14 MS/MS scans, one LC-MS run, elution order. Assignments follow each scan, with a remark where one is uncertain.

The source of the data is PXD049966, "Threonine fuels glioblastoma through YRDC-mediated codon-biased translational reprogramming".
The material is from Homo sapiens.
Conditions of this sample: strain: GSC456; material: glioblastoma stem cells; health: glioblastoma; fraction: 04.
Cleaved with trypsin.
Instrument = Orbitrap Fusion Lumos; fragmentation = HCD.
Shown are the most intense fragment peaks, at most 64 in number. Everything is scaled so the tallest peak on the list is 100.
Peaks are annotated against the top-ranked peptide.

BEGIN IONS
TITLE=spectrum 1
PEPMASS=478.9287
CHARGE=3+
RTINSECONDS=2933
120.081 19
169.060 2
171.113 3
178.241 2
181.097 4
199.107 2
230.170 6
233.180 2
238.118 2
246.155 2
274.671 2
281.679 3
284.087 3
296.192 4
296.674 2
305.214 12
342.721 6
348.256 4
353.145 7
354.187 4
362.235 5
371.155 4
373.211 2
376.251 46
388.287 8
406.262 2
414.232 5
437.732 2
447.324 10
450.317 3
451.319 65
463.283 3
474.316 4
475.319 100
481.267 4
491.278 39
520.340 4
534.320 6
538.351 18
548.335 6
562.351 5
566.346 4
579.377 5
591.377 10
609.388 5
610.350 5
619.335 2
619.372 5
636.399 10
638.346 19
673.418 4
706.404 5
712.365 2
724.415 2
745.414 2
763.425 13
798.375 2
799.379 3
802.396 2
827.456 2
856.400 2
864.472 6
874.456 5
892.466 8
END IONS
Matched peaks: {"451.32": "y1 +K(+304.21)", "579.38": "y2 +Q", "636.40": "y3 +G", "362.24": "b1 +(+304.21)-G", "491.28": "b2 +E", "638.35": "b3 +F", "798.38": "b4 +C(+57.02)", "562.35": "y2-NH3", "281.68": "y2-NH3++", "619.37": "y3-NH3", "463.28": "a2", "610.35": "a3", "120.08": "immonium F", "305.21": "cleaved tag", "799.38": "b4 isotope"}
Best candidate: (+304.21)-GEFC(+57.02)GQK(+304.21) at M+1 (99%)
Molecular formula: C50[13C]14H102N12[15N]4O18S
Protein match: Choline transporter-like protein 2 (SLC44A2, Q8IWA5)

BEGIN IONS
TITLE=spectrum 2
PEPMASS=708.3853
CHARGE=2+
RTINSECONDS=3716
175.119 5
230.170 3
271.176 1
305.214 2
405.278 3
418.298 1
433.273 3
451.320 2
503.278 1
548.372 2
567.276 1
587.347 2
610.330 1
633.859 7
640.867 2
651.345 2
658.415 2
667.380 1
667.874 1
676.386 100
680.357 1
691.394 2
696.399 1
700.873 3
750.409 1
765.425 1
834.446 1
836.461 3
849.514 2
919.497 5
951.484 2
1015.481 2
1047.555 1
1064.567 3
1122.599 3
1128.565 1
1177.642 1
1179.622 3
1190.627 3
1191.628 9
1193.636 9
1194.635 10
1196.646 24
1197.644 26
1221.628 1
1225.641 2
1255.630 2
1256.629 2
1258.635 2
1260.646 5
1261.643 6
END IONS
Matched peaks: {"175.12": "y1 +R", "765.43": "y6", "836.46": "y7 +A", "433.27": "b1 +(+304.21)-Q", "651.35": "b3 +M(+15.99)A", "1015.48": "b6 +YSN", "1128.57": "b7 +L", "271.18": "y2-NH3", "919.50": "y8-CH4SO", "587.35": "b3-CH4SO", "750.41": "b4-CH4SO", "951.48": "b6-CH4SO", "1064.57": "b7-CH4SO", "405.28": "a1", "676.39": "precursor-CH4SO++", "305.21": "cleaved tag"}
Best candidate: (+304.21)-QM(+15.99)AYSNLLR (90%)
Molecular formula: C55[13C]7H103N15[15N]2O18S
Mass error: -0.2 ppm
Protein match: Signal recognition particle 14 kDa protein (SRP14, P37108)
Cleavage: one end was not made by the enzyme

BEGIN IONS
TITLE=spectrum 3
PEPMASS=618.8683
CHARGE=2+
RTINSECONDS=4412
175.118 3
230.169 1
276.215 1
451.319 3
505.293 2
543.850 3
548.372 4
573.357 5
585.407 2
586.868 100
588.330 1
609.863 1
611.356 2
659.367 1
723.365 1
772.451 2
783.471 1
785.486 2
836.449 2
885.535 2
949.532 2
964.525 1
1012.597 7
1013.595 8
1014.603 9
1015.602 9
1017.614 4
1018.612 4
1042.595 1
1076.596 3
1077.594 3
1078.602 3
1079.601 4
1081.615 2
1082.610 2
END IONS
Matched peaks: {"175.12": "y1 +R", "585.41": "y5", "785.49": "y7 +AE", "723.37": "b4", "836.45": "b5 +L", "949.53": "b6 +L", "588.33": "b3-CH4SO", "659.37": "b4-CH4SO", "772.45": "b5-CH4SO", "885.54": "b6-CH4SO", "586.87": "precursor-CH4SO++", "609.86": "precursor-H2O++"}
Best candidate: (+304.21)-M(+15.99)AEALLLR (85%)
Molecular formula: C48[13C]7H98N12[15N]2O15S
Mass error: -1.0 ppm
Protein match: Mitochondrial import receptor subunit TOM70 (TOMM70, O94826)
Cleavage: one end was not made by the enzyme

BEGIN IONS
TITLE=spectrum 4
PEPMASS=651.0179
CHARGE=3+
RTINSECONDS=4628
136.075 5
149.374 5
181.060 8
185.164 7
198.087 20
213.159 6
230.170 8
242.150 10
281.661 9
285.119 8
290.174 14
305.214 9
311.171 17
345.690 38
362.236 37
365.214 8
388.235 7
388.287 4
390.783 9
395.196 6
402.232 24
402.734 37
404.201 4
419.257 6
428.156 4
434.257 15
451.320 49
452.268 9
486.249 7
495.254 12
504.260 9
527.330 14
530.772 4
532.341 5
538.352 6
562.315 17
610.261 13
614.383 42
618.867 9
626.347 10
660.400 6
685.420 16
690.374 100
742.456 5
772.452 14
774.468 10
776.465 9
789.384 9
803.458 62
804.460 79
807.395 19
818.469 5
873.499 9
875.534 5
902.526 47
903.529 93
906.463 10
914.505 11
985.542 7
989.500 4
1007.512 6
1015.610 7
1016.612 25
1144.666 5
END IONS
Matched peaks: {"451.32": "y1 +K(+304.21)", "614.38": "y2 +Y", "685.42": "y3 +A", "772.45": "y4 +S", "873.50": "y5 +T", "362.24": "b1 +(+304.21)-G", "807.40": "b4 +W(+15.99)QD", "906.46": "b5 +V", "1007.51": "b6 +T", "789.38": "b4-H2O", "989.50": "b6-H2O", "136.08": "immonium Y", "305.21": "cleaved tag"}
Best candidate: (+304.21)-GW(+15.99)QDVTATSAYK(+304.21) (70%)

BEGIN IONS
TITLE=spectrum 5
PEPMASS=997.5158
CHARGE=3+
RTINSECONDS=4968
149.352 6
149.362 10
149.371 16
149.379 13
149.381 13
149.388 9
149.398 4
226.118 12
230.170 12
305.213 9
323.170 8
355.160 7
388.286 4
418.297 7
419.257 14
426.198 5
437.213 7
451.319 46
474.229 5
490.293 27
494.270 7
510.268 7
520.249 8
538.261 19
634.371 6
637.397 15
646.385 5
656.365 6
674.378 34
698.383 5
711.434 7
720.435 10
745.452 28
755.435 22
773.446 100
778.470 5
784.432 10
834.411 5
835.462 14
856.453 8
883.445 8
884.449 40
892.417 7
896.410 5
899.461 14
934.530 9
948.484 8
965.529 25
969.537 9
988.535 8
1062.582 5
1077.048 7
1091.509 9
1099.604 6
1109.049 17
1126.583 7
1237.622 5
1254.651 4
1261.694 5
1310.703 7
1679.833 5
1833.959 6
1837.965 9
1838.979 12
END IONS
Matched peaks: {"451.32": "y1 +K(+304.21)", "637.40": "y2 +W", "784.43": "y3 +M(+15.99)", "899.46": "y4 +D", "1126.58": "y6 +QV", "1254.65": "y7 +Q", "1679.83": "y11", "1109.05": "y16++", "419.26": "b1 +(+304.21)-N", "490.29": "b2 +A", "674.38": "b4 +PS", "773.45": "b5 +V", "1310.70": "b10", "720.44": "y3-CH4SO", "835.46": "y4-CH4SO", "934.53": "y5-CH4SO", "1062.58": "y6-CH4SO", "1237.62": "y7-NH3", "1077.05": "y16-CH4SO++", "656.37": "b4-H2O", "755.44": "b5-H2O", "646.39": "a4", "745.45": "a5", "226.12": "int(PQ)", "323.17": "int(PPQ)", "355.16": "int(PQE)", "426.20": "int(PQEA)", "437.21": "int(PPQN)", "538.26": "int(PPQNT)", "305.21": "cleaved tag"}
Best candidate: (+304.21)-NAPSVPPQNTPQEAQQVDM(+15.99)WK(+304.21) at M+1 (98%)
Molecular formula: C118[13C]14H207N31[15N]4O41S
Protein match: Cleavage stimulation factor subunit 3 (CSTF3, Q12996)

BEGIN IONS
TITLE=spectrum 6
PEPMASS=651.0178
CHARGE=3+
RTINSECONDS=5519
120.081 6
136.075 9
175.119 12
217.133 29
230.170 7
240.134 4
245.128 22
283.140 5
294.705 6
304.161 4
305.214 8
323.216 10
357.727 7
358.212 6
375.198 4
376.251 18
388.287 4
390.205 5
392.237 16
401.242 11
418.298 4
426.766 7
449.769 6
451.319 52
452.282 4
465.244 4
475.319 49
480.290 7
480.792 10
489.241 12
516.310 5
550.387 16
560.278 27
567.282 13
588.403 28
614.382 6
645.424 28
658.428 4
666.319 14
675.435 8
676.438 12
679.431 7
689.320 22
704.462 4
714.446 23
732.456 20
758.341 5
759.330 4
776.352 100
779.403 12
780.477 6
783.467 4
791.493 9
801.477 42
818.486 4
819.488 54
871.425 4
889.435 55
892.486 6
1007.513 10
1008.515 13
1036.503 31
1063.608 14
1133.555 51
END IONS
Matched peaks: {"451.32": "y1 +K(+304.21)", "550.39": "y2 +V", "679.43": "y3 +E", "780.48": "y4 +T", "465.24": "b1 +(+304.21)-C(+57.02)", "666.32": "b3 +SN", "779.40": "b4 +L", "892.49": "b5 +L", "1007.51": "b6 +D", "136.08": "immonium Y", "305.21": "cleaved tag", "1008.52": "b6 isotope"}
Best candidate: (+304.21)-C(+57.02)SNLLDYTEVK(+304.21) at M+1 (90%)
Molecular formula: C73[13C]14H142N16[15N]4O27S
Protein match: FRAS1-related extracellular matrix protein 2 (FREM2, Q5SZK8)

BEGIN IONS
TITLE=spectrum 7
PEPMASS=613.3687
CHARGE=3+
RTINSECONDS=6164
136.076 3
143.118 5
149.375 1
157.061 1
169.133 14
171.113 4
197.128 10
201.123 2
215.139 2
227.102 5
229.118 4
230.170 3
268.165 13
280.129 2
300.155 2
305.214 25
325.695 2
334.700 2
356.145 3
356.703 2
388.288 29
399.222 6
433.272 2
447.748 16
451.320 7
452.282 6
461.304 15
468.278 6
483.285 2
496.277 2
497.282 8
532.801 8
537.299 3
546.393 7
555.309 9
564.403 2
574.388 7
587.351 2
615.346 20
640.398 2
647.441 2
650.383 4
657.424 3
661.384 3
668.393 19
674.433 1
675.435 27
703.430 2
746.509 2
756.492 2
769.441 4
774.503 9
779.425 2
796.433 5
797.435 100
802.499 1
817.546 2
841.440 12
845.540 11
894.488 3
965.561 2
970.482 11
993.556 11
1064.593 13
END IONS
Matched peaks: {"451.32": "y1 +K(+304.21)", "564.40": "y2 +L", "675.44": "y3 +E(-18.01)", "774.50": "y4 +V", "845.54": "y5 +A", "468.28": "b1 +(+304.21)-Y", "555.31": "b2 +S", "668.39": "b3 +L", "797.44": "b4 +E", "894.49": "b5 +P", "993.56": "b6 +V", "1064.59": "b7 +A", "546.39": "y2-H2O", "657.42": "y3-H2O", "756.49": "y4-H2O", "537.30": "b2-H2O", "650.38": "b3-H2O", "779.43": "b4-H2O", "640.40": "a3", "769.44": "a4", "965.56": "a6", "143.12": "int(VA-CO)", "169.13": "int(PV-CO)", "171.11": "int(VA)", "197.13": "int(PV)", "201.12": "int(SL)", "227.10": "int(EP)", "268.17": "int(PVA)", "136.08": "immonium Y", "305.21": "cleaved tag"}
Best candidate: (+304.21)-YSLEPVAVE(-18.01)LK(+304.21) (85%)
Molecular formula: C74[13C]14H142N14[15N]4O23
Mass error: -0.2 ppm
Protein match: Phosphoglycerate kinase 1 (PGK1, P00558)

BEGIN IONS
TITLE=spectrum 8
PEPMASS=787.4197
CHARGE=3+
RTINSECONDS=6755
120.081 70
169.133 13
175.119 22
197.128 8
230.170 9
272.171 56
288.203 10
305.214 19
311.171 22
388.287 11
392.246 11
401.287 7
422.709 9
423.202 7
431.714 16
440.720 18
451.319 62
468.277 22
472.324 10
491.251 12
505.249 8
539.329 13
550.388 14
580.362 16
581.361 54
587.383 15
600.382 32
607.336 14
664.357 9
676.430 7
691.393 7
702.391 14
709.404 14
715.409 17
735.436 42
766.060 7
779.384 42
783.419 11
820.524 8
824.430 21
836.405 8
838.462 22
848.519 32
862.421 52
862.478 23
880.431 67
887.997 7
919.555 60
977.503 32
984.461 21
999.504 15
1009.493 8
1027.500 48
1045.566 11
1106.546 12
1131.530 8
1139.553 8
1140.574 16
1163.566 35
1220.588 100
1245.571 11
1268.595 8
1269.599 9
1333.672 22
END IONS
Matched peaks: {"451.32": "y1 +K(+304.21)", "580.36": "y2 +E", "709.40": "y3 +E", "824.43": "y4 +D", "984.46": "y5 +C(+57.02)", "1131.53": "y6 +F", "1245.57": "y7 +N", "468.28": "b1 +(+304.21)-Y", "581.36": "b2 +L", "735.44": "b4 +PG", "848.52": "b5 +L", "919.56": "b6 +A", "691.39": "y3-H2O", "820.52": "a5", "311.17": "int(PVN)", "120.08": "immonium F", "305.21": "cleaved tag"}
Best candidate: (+304.21)-YLPGLAPVNFC(+57.02)DEEK(+304.21) (99%)
Molecular formula: C95[13C]14H168N20[15N]4O31S
Mass error: -0.3 ppm
Protein match: Transmembrane 9 superfamily member 2 (TM9SF2, Q99805)
Cleavage: one end was not made by the enzyme

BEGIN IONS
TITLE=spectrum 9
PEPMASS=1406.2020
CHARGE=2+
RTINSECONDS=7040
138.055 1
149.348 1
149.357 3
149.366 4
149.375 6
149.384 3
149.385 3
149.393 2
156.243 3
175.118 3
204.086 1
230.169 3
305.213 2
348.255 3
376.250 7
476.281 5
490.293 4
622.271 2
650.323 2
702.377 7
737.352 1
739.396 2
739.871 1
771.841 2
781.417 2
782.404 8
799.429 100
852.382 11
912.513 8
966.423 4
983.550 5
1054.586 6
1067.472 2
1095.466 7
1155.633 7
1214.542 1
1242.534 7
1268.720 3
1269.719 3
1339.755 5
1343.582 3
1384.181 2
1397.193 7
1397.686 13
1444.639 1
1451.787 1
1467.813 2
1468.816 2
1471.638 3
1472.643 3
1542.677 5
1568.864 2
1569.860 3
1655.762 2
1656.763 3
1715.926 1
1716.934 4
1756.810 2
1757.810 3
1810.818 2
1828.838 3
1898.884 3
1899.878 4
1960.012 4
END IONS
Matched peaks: {"175.12": "y1 +R", "476.28": "y4 +SLT", "702.38": "y6 +PE", "799.43": "y7 +P", "912.51": "y8 +I", "983.55": "y9 +A", "1054.59": "y10 +A", "1155.63": "y11 +T", "1268.72": "y12 +L", "1339.76": "y13 +A", "1467.81": "y14 +Q", "1568.86": "y15 +T", "1715.93": "y16 +F", "376.25": "b1 +(+304.21)-A", "490.29": "b2 +N", "650.32": "b3 +C(+57.02)", "737.35": "b4 +S", "852.38": "b5 +D", "966.42": "b6 +N", "1095.47": "b7 +E", "1242.53": "b8 +F", "1343.58": "b9 +T", "1471.64": "b10 +Q", "1542.68": "b11 +A", "1655.76": "b12 +L", "1756.81": "b13 +T", "1898.88": "b15 +AA", "781.42": "y7-H2O", "782.40": "y7-NH3", "1810.82": "b14-NH3", "348.26": "a1", "1067.47": "a7", "1214.54": "a8", "1397.19": "precursor-NH3++", "305.21": "cleaved tag", "1269.72": "y12 isotope", "1397.69": "precursor-NH3++ isotope", "1468.82": "y14 isotope", "1472.64": "b10 isotope", "1569.86": "y15 isotope", "1656.76": "b12 isotope", "1716.93": "y16 isotope", "1757.81": "b13 isotope", "1899.88": "b15 isotope"}
Best candidate: (+304.21)-ANC(+57.02)SDNEFTQALTAAIPPESLTR at M+1 (99%)
Molecular formula: C113[13C]7H193N31[15N]2O42S
Protein match: MICOS complex subunit MIC60 (IMMT, Q16891)

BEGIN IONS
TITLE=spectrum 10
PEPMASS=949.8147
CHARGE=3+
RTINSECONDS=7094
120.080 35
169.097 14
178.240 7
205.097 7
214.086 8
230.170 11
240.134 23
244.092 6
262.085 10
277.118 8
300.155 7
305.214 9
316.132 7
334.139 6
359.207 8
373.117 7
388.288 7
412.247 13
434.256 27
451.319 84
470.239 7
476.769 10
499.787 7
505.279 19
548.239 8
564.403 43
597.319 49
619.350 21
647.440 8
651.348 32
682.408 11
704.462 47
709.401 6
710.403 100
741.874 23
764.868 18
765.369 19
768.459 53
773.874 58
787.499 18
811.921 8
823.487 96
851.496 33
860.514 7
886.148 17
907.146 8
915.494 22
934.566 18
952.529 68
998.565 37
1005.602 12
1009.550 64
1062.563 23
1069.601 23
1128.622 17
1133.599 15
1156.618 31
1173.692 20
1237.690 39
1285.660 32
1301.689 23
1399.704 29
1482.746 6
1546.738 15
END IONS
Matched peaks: {"451.32": "y1 +K(+304.21)", "564.40": "y2 +L", "915.49": "y5 +MGM(+31.99)", "1062.56": "y6 +F", "1133.60": "y7 +A", "1301.69": "y9 +PA", "651.35": "y9++", "434.26": "b1 +(+304.21)-E", "597.32": "b2 +Y", "710.40": "b3 +I", "823.49": "b4 +I", "952.53": "b5 +E", "1009.55": "b6 +G", "1156.62": "b7 +F", "1285.66": "b8 +E", "1399.70": "b9 +N", "1546.74": "b10 +M(+15.99)", "1482.75": "b10-CH4SO", "682.41": "a3", "1128.62": "a7", "169.10": "int(PA)", "205.10": "int(GF)", "240.13": "int(PAA)", "244.09": "int(EN)", "262.09": "int(NM(+15.99))", "277.12": "int(FE)", "300.16": "int(IEG)", "316.13": "int(M(+15.99)PA)", "334.14": "int(EGF)", "120.08": "immonium F", "305.21": "cleaved tag"}
Best candidate: (+304.21)-EYIIEGFENM(+15.99)PAAFMGM(+31.99)LK(+304.21) (45%) / (+304.21)-EYIIEGFENM(+15.99)PAAFM(+31.99)GMLK(+304.21) (45%)
Protein match: Prostaglandin reductase 1 (PTGR1, Q14914)

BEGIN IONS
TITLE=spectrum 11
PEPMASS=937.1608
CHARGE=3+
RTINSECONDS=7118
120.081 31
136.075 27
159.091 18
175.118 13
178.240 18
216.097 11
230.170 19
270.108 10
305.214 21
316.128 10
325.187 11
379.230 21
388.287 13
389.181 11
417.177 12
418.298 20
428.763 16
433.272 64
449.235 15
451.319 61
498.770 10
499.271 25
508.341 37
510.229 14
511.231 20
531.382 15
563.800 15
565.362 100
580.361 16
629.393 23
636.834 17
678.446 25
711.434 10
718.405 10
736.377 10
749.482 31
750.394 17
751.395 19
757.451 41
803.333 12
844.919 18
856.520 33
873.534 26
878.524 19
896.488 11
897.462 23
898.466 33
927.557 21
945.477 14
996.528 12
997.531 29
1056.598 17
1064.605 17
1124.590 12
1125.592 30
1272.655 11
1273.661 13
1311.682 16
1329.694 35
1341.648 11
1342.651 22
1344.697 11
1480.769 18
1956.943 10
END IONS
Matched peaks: {"451.32": "y1 +K(+304.21)", "508.34": "y2 +G", "565.36": "y3 +G", "678.45": "y4 +L", "749.48": "y5 +A", "878.52": "y6 +E", "1064.61": "y7 +W", "1480.77": "y11", "433.27": "b1 +(+304.21)-Q", "629.39": "b3 +PV", "757.45": "b4 +Q", "856.52": "b5 +V", "927.56": "b6 +A", "1056.60": "b7 +E", "1329.69": "b10 +GSE", "1311.68": "b10-H2O", "270.11": "int(PDG)", "316.13": "int(WE)", "325.19": "int(PVQ)", "417.18": "int(PDGF)", "120.08": "immonium F", "159.09": "immonium W", "305.21": "cleaved tag"}
Best candidate: (+304.21)-QPVQVAEGSEPDGFWEALGGK(+304.21) (99%)
Molecular formula: C114[13C]14H195N27[15N]4O39
Mass error: +0.9 ppm
Protein match: Gelsolin (GSN, P06396)
Cleavage: one end was not made by the enzyme

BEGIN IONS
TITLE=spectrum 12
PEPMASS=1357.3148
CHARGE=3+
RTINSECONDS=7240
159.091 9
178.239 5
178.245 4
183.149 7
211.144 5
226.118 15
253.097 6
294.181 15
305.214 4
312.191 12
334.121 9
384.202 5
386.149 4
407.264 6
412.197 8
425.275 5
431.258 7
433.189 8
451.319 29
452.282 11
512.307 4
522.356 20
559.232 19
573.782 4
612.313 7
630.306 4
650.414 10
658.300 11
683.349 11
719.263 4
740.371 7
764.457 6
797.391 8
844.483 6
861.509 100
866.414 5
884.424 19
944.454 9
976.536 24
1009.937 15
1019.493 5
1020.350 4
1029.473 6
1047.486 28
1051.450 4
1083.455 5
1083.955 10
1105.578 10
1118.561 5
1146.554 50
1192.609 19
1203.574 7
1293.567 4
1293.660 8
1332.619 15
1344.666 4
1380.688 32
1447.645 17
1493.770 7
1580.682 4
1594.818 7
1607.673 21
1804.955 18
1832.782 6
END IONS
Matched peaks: {"451.32": "y1 +K(+304.21)", "522.36": "y2 +A", "650.41": "y3 +Q", "764.46": "y4 +N", "861.51": "y5 +P", "431.26": "y5++", "976.54": "y6 +D", "1105.58": "y7 +E", "1192.61": "y8 +S", "1293.66": "y9 +T", "1380.69": "y10 +S", "1493.77": "y11 +I", "1594.82": "y12 +T", "1804.96": "y14 +PI", "452.28": "b1 +(+304.21)-F", "612.31": "b2 +C(+57.02)", "683.35": "b3 +A", "740.37": "b4 +G", "797.39": "b5 +G", "884.42": "b6 +S", "1047.49": "b7 +Y", "1146.55": "b8 +V", "1203.57": "b9 +G", "1332.62": "b10 +E", "1447.65": "b11 +D", "1607.67": "b12 +C(+57.02)", "1832.78": "b14 +PQ", "844.48": "y5-NH3", "866.41": "b6-H2O", "1029.47": "b7-H2O", "1019.49": "a7", "1118.56": "a8", "183.15": "int(PI-CO)", "211.14": "int(PI)", "226.12": "int(PQ)", "294.18": "int(PIT-H2O)", "312.19": "int(PIT)", "334.12": "int(WM(+15.99))", "386.15": "int(C(+57.02)PQ)", "412.20": "int(PQW)", "425.28": "int(PITI)", "433.19": "int(WM(+15.99)V)", "512.31": "int(PITIS)", "559.23": "int(PQWM(+15.99))", "658.30": "int(PQWM(+15.99)V)", "159.09": "immonium W", "305.21": "cleaved tag"}
Best candidate: (+304.21)-FC(+57.02)AGGSYVGEDC(+57.02)PQWM(+15.99)VPITISTSEDPNQAK(+304.21) at M+1 (95%)
Molecular formula: C164[13C]14H272N40[15N]4O58S3
Protein match: Puromycin-sensitive aminopeptidase (NPEPPS, P55786)

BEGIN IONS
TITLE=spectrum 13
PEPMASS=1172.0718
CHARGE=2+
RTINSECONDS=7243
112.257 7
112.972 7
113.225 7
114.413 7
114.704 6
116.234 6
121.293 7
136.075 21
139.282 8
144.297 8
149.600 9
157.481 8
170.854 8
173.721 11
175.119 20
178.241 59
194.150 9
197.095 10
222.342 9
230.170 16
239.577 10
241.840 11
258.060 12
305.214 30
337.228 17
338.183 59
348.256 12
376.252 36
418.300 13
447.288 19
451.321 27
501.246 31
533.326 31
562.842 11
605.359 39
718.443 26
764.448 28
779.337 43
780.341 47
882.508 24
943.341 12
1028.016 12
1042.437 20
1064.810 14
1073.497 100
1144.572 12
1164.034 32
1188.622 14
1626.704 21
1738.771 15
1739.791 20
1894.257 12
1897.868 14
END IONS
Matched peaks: {"175.12": "y1 +R", "338.18": "y2 +Y", "501.25": "y3 +Y", "779.34": "y5 +YD", "376.25": "b1 +(+304.21)-A", "447.29": "b2 +A", "605.36": "b4 +SA", "718.44": "b5 +I", "1188.62": "b9", "348.26": "a1", "136.08": "immonium Y", "305.21": "cleaved tag", "780.34": "y5 isotope"}
Best candidate: (+304.21)-AASAIYSGYIFDYDYYR at M+1 (99%)
Molecular formula: C105[13C]7H153N21[15N]2O32
Protein match: RNA-binding protein Raly (RALY, Q9UKM9)

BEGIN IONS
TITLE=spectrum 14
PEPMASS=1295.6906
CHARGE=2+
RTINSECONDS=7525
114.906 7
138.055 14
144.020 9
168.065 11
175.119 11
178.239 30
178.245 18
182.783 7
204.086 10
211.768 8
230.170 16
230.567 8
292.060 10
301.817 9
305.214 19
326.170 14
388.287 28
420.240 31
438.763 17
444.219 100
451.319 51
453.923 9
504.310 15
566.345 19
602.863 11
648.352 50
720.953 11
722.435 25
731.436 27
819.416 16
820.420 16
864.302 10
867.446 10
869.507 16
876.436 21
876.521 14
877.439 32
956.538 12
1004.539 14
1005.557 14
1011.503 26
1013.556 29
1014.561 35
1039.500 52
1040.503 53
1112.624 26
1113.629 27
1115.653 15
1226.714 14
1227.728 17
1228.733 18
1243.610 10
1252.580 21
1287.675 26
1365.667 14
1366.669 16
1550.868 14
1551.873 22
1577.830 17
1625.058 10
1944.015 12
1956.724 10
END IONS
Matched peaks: {"451.32": "y1 +K(+304.21)", "566.35": "y2 +D", "722.44": "y4 +GV", "869.51": "y5 +F", "956.54": "y6 +S", "1013.56": "y7 +G", "1112.62": "y8 +V", "1550.87": "y12", "420.24": "b1 +(+304.21)-D", "648.35": "b3 +LD", "819.42": "b5 +GN", "876.44": "b6 +G", "1039.50": "b7 +Y", "1011.50": "a7", "326.17": "int(PDL)", "305.21": "cleaved tag", "820.42": "b5 isotope", "877.44": "b6 isotope", "1014.56": "y7 isotope", "1040.50": "b7 isotope", "1113.63": "y8 isotope", "1551.87": "y12 isotope"}
Best candidate: (+304.21)-DLDGNGYPDLIVGSFGVDK(+304.21) at M+1 (99%)
Molecular formula: C104[13C]14H183N23[15N]4O37
Protein match: Integrin alpha-5 (ITGA5, P08648)